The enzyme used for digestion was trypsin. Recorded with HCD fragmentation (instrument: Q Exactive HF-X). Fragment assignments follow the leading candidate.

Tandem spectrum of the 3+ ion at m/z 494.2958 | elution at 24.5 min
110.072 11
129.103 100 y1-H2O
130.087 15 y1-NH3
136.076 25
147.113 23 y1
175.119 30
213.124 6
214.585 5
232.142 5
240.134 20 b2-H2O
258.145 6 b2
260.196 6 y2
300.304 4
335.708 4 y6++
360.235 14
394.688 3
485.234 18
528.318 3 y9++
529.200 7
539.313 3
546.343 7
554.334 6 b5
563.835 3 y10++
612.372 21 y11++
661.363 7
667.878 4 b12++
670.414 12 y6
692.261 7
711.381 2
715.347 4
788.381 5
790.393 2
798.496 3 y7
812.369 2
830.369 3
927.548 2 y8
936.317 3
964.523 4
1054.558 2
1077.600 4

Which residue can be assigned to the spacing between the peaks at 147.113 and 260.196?
The interval measures 113.083 and matches leucine or isoleucine (L/I), residue mass 113.084.

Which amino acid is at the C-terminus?
K = lysine.

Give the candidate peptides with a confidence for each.
1) KEPAKEKPEALLK	99%

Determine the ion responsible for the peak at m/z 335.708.
The peak at m/z 335.708 is the ion y6++, which here means the last 6 residues (PEALLK), charge 2+.